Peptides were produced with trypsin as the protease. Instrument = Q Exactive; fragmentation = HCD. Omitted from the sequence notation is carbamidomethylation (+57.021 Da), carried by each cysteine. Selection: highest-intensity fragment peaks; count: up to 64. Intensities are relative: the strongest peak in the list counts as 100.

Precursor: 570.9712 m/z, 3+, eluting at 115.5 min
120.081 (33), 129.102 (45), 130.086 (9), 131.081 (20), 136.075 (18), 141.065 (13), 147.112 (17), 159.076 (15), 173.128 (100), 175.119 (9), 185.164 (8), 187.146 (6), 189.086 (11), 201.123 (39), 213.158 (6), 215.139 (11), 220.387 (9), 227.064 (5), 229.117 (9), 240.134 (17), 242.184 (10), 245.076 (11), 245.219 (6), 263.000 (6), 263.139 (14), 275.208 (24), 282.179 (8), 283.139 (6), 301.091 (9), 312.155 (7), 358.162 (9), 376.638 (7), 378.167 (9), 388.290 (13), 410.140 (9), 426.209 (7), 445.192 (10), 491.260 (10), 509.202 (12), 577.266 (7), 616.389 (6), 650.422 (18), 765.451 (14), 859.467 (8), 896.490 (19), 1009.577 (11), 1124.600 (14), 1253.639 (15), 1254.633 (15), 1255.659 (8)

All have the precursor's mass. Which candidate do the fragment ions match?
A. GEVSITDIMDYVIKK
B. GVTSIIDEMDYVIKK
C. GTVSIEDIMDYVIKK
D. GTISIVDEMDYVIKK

Candidate C, GTVSIEDIMDYVIKK. b and y ions matched in the spectrum: 8 for A, 7 for B, 10 for C and 7 for D.

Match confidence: near certain, 99%
Ion assignments: 147.112 (y1 +K), 275.208 (y2 +K), 388.290 (y3 +I), 650.422 (y5 +YV), 765.451 (y6 +D), 896.490 (y7 +M), 1009.577 (y8 +I), 1124.600 (y9 +D), 1253.639 (y10 +E), 159.076 (b2 +GT), 129.102 (y1-H2O), 130.086 (y1-NH3), 141.065 (b2-H2O), 240.134 (b3-H2O), 131.081 (a2), 358.162 (int(IED)), 378.167 (int(DYV)), 410.140 (int(MDY)), 445.192 (int(SIED)), 509.202 (int(MDYV)), 136.075 (Y immonium), 1254.633 (y10 iso1)